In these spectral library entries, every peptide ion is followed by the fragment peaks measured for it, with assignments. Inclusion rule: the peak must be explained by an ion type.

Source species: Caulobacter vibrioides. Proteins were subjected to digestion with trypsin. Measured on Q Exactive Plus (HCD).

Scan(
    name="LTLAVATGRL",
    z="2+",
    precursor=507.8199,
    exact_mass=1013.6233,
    m_z=np.array([72.082, 74.061, 86.097, 157.134, 171.113, 185.129, 187.144, 197.128, 215.139, 268.165, 284.197, 286.176, 288.203, 310.212, 328.223, 345.223, 381.247, 385.246, 399.260, 446.271, 517.309, 616.379, 687.414, 800.499, 901.545]),
    height=np.array([148, 19, 999, 68, 64, 120, 303, 177, 285, 21, 18, 110, 22, 200, 25, 24, 17, 17, 24, 122, 390, 375, 388, 261, 76]),
    assignment=["imm V", "imm T", "imm L/I", "int LA-CO", "int AV", "int LA", "a2", "b2-H2O", "b2", "int TLA-H2O", "int LAV", "int TLA", "y2", "b3-H2O", "b3", "y3", "b4-H2O", "int TLAV", "b4", "y4", "y5", "y6", "y7", "y8", "y9"]
)
Confidence in the match: confident, 99%

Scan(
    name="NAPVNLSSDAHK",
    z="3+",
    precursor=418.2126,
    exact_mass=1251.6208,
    m_z=np.array([87.056, 88.040, 110.072, 129.102, 130.086, 147.113, 158.092, 169.133, 186.087, 197.128, 214.118, 266.160, 284.173, 311.171, 355.207, 525.766, 557.269, 644.299, 854.397, 871.424]),
    height=np.array([341, 134, 473, 622, 79, 128, 999, 955, 309, 408, 143, 148, 89, 493, 168, 127, 285, 394, 100, 444]),
    assignment=["a1", "imm D", "imm H", "y1-H2O", "y1-NH3", "y1", "a2", "int PV-CO", "b2", "int PV", "int VN", "y2-H2O", "y2", "int PVN", "y3", "y10-NH3^2", "y5", "y6", "y8-NH3", "y8"]
)
Confidence in the match: confident, 99%

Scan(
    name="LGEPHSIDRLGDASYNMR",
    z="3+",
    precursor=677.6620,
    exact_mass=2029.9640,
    m_z=np.array([143.118, 158.092, 159.076, 171.113, 175.119, 187.071, 207.124, 225.099, 227.103, 235.119, 272.159, 284.124, 289.132, 300.155, 306.158, 322.151, 397.207, 403.176, 420.202, 503.258, 506.271, 534.266, 577.946, 583.265, 591.787, 639.966, 645.822, 649.302, 670.294, 671.660, 681.349, 705.843, 724.857, 740.352, 740.857, 741.334, 749.358, 808.882, 817.888, 856.357, 857.402, 857.903, 863.407, 866.414, 913.386, 921.920, 930.932, 931.435, 950.433, 959.448, 1026.465]),
    height=np.array([48, 11, 26, 252, 98, 58, 120, 24, 48, 465, 28, 41, 15, 67, 12, 11, 13, 11, 13, 38, 38, 40, 591, 39, 175, 99, 25, 100, 44, 58, 11, 191, 13, 81, 94, 304, 999, 32, 334, 25, 40, 71, 12, 649, 67, 24, 29, 40, 14, 145, 45]),
    assignment=["a2", "y1-NH3", "int AS", "b2", "y1", "int GE", "int PH-CO", "int HS", "int EP", "int PH", "a3", "int GEP", "y2-NH3", "b3", "y2", "int PHS", "b4", "y3-NH3", "y3", "b9^2", "a5", "b5", "y15^3", "y4", "y10^2", "y17^3", "b12^2", "y11^2", "y5", "precursor-H2O^3", "b13^2", "y12^2", "b14^2", "y13-H2O^2", "y13-H2O^2 13C", "y6", "y13^2", "y14-H2O^2", "y14^2", "y7", "y15-H2O^2", "y15-NH3^2", "b16^2", "y15^2", "y8", "y16-H2O^2", "y16^2", "y16^2 13C", "y17-H2O^2", "y17^2", "y9"]
)
Confidence in the match: confident, 99%

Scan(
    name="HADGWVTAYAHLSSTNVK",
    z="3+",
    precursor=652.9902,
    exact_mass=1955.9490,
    m_z=np.array([136.076, 147.113, 159.091, 181.108, 209.103, 246.181, 306.118, 324.130, 359.134, 375.171, 384.176, 387.202, 410.690, 443.244, 548.303, 567.232, 605.275, 635.337, 666.297, 705.333, 748.419, 749.331, 767.350, 838.384, 856.386, 885.479, 956.515, 1001.452, 1072.484, 1119.573, 1190.625, 1291.659]),
    height=np.array([544, 618, 298, 458, 999, 160, 119, 122, 148, 256, 120, 458, 205, 332, 123, 312, 230, 613, 261, 132, 461, 143, 113, 310, 141, 332, 219, 163, 371, 162, 136, 227]),
    assignment=["imm Y", "y1", "imm W", "a2", "b2", "y2", "b3-H2O", "b3", "int DGW", "b7-H2O^2", "b7^2", "int WVT", "b8-H2O^2", "y8^2", "y5", "b5", "b11^2", "y6", "b6", "b13^2", "y7", "b7-H2O", "b7", "b8", "b16^2", "y8", "y9", "b9", "b10", "y10", "y11", "y12"]
)
Confidence in the match: confident, 99%